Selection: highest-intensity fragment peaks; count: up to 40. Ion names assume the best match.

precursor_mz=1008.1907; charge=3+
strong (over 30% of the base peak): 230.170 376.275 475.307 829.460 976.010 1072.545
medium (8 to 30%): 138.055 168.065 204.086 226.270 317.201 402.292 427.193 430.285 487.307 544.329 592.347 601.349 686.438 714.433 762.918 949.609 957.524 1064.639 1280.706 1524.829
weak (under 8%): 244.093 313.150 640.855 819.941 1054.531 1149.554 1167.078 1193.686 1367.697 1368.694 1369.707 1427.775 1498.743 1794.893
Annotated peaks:
mz,ion
1072.545,b(9)
230.170,whole tag
829.460,b(7)
376.275,y(1)
475.307,y(4)++
976.010,y(13)++
762.918,y(9)++
1524.829,y(9)
317.201,b(1)
601.349,b(5)
714.433,b(6)
430.285,b(2)
1280.706,y(7)
949.609,y(4)
957.524,b(8)
487.307,b(3)
686.438,a(6)
402.292,a(2)
544.329,b(4)
427.193,internal PSQN
1064.639,y(5)
592.347,y(3)
244.093,internal DQ
1498.743,b(13)
819.941,y(10)++
1427.775,y(8)
1054.531,b(9)-H2O
313.150,internal PSQ
1193.686,y(6)
640.855,y(7)++
ID: [TMT6plex]-SIGGGIDQDPSQNPFSEDK[TMT6plex]TDK[TMT6plex]
Reliability: almost certain, 99%
Theoretical neutral mass: 3021.5500 Da
Cleavages seen: 18 of 21
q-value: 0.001
Peptide ends: one end was not made by the enzyme
Order not fixed by the main ion series: P10-Q12, T20-D21

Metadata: organism=Homo sapiens. Protein cleavage by trypsin. Acquired on Orbitrap Fusion with HCD.